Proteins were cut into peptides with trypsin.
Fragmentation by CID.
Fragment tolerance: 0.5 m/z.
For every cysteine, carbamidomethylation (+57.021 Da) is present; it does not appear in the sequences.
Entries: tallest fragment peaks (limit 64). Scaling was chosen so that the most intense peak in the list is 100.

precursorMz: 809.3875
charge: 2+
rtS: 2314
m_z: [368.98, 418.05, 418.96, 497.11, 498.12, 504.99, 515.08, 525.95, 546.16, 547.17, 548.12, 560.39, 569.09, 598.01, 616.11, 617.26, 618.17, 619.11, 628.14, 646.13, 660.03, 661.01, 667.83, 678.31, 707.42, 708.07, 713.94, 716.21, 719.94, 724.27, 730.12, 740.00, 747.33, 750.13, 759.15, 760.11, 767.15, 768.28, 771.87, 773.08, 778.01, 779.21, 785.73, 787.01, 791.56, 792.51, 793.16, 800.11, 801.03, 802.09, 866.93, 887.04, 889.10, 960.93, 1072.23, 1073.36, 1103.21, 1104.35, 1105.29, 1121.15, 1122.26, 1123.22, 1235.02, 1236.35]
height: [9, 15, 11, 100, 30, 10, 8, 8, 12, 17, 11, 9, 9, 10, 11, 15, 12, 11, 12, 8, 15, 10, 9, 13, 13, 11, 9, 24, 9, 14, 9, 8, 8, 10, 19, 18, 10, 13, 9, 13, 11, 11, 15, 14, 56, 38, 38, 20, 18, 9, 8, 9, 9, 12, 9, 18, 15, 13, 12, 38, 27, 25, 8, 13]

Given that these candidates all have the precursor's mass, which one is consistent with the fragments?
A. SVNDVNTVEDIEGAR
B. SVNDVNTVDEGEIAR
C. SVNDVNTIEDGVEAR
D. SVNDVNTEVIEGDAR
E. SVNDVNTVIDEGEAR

Option D. Matched fragment ions of the b and y series: 6 for A, 5 for B, 5 for C, 8 for D and 4 for E.

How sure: 99%
Assigned peaks: 418.05 -> y4, 497.11 -> b5-H2O, 498.12 -> b5-H2O M+1, 515.08 -> b5, 547.17 -> y5, 660.03 -> y6, 716.21 -> y13++, 730.12 -> b7, 759.15 -> y7, 800.11 -> prec-H2O++, 1103.21 -> y10, 1104.35 -> y10 M+1